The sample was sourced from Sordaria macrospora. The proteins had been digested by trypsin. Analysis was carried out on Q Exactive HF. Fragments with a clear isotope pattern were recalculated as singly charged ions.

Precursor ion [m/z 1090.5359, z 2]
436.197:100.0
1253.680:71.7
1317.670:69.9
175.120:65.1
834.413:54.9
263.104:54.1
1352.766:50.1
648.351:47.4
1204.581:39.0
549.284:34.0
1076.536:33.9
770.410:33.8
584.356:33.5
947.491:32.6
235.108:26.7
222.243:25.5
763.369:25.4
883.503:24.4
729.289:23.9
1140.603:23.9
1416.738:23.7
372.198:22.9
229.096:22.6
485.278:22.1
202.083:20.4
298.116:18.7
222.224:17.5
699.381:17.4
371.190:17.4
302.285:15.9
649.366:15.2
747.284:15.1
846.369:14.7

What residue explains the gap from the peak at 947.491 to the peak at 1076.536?
Delta = 129.045; match: glutamate (E) (residue mass 129.043).

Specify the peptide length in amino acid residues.
Peptide length = 19 residues.

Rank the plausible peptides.
DFSNNSVVLQEIADVLNM(+15.99)R, high

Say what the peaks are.
175.120 = y1+; 202.083 = int. SN; 235.108 = a2+; 263.104 = b2+; 371.190 = int. LQE; 372.198 = y3-CH4SO+; 436.197 = y3+; 485.278 = y4-CH4SO+; 549.284 = y4+; 648.351 = y5+; 699.381 = y6-CH4SO+; 747.284 = b7-NH3+; 763.369 = y6+; 770.410 = y7-CH4SO+; 834.413 = y7+; 846.369 = b8-NH3+; 883.503 = y8-CH4SO+; 947.491 = y8+; 1076.536 = y9+; 1140.603 = y10-CH4SO+; 1204.581 = y10+; 1253.680 = y11-CH4SO+; 1317.670 = y11+; 1416.738 = y12+

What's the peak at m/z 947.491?
The annotation at m/z 947.491 is y8+, which stands for the last 8 residues (IADVLNMR), charge 1+.

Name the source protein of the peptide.
Reverse transcriptase domain-containing protein (SMACR_06591, A0A8S8ZYK5), residues 242 to 260.